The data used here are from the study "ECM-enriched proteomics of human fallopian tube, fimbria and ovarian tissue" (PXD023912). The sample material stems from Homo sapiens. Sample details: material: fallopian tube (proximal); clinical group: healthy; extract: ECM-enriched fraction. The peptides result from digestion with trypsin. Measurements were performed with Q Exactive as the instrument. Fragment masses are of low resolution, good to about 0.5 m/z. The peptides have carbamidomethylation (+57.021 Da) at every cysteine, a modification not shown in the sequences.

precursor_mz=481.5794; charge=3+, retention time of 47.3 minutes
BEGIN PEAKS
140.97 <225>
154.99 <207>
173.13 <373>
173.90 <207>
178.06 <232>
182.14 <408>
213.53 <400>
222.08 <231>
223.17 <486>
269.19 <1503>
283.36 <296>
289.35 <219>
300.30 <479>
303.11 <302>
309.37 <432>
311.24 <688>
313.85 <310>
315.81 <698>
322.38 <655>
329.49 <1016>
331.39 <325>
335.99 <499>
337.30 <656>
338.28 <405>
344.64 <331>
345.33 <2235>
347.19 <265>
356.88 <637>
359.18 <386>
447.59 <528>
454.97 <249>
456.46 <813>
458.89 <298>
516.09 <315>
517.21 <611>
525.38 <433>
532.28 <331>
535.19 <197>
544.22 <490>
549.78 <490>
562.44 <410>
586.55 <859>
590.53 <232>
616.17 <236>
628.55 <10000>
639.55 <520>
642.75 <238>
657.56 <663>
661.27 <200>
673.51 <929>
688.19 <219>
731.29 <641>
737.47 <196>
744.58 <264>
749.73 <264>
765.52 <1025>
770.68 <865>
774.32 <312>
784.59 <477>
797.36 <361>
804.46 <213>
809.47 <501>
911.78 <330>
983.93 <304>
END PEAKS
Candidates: unknown
Neutral mass: 1441.716 Da